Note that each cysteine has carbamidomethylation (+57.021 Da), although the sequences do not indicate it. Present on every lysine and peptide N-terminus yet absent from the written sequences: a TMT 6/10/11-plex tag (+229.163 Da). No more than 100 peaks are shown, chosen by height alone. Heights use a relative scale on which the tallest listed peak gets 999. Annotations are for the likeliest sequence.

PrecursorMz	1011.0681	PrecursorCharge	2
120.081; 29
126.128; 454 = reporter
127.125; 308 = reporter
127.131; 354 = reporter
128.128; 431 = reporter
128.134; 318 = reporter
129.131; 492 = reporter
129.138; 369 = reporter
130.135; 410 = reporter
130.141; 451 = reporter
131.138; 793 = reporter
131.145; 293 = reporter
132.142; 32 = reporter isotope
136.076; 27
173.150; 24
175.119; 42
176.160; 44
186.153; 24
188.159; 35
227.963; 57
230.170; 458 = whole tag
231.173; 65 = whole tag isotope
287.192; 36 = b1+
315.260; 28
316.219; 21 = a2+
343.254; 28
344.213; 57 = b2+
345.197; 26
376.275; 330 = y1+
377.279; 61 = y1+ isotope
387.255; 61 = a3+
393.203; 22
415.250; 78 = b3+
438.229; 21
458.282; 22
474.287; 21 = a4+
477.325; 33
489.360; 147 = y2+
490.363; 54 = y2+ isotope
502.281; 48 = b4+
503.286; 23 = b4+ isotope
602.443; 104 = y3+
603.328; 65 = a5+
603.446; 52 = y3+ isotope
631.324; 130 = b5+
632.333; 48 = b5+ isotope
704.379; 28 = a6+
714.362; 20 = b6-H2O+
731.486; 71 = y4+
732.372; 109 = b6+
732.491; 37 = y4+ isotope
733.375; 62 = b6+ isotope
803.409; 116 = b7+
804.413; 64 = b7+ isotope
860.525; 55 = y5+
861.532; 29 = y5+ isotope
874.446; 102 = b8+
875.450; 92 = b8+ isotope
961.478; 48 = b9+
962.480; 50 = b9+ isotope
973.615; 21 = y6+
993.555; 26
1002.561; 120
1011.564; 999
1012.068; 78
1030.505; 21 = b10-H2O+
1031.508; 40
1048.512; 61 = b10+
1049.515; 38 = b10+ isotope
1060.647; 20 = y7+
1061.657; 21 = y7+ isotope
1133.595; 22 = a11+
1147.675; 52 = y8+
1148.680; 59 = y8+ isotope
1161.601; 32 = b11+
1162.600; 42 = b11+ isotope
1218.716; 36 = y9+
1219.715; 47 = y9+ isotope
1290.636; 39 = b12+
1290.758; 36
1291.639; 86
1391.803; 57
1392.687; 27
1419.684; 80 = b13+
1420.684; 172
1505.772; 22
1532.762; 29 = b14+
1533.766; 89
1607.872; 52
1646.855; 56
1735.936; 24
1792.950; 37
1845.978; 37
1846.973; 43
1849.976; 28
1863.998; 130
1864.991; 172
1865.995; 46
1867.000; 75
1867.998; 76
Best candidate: GGASETAASSLEELLK
Est. probability: 0.90
Mods: only the fixed ones; Theoretical neutral mass: 2020.1094 Da; Precursor mass error: +6.1 ppm; Backbone bonds with an ion: 15 of 15; From protein: Signal recognition particle subunit SRP72 (Srp72, Q5BHY9); Location: 454-469; Protein's organism: Drosophila melanogaster; Measured neutral mass: 2020.122 Da

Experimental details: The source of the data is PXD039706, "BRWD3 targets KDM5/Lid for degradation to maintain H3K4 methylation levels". The sample was obtained from Drosophila melanogaster. Conditions of this sample: material: embryos; time: 18-24 h after egg laying; extract: anti-HA immunoprecipitation; mixed conditions: BRWD3-HA IP and Oregon-R control IP, 3 replicates each. The sample was digested using trypsin. Note that the data were acquired on Orbitrap Fusion with HCD fragmentation.